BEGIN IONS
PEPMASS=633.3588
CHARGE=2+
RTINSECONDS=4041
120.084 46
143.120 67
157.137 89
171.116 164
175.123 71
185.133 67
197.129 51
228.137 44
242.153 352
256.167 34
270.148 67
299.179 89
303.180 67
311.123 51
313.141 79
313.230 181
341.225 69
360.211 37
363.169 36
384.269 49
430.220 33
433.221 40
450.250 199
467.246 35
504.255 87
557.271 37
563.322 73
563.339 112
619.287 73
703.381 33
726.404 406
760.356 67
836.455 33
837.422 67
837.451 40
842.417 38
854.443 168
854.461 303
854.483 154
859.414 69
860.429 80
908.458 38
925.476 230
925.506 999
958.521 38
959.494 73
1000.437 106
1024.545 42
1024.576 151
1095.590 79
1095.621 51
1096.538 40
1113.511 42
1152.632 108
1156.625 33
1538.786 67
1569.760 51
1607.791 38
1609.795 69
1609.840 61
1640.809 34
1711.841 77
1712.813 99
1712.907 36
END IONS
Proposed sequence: LGAVAQYLFQR 99%
PTMs: none
Chemical formula: C59H92N16O15
Theoretical neutral mass: 1264.6928 Da
Precursor mass error: +8.1 ppm
Matched intensity: 37%
Backbone bonds with an ion: 10 of 10
Precursor neutral mass: 1264.703 Da
Order not fixed by the main ion series: none
Annotation:
120.084,immonium F
143.120,a2
171.116,b2
175.123,y1
228.137,int(GAV)
242.153,b3
303.180,y2
341.225,b4
363.169,int(AQY)
433.221,y3-17
450.250,y3
563.322,y4
703.381,b7
726.404,y5
837.422,y6-17
854.443,y6
908.458,y7-17
925.476,y7
1024.545,y8
1095.590,y9
1152.632,y10

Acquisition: organism=Chlamydomonas reinhardtii. Experimental condition: strain: CC-2895 6145c mt-; genotype: wild type; material: cells; medium: Tris-acetate-phosphate (TAP); time: mid-log phase; treatment: N-propargylmaleimide labelling. The peptides result from digestion with trypsin. Recorded on TripleTOF 5600.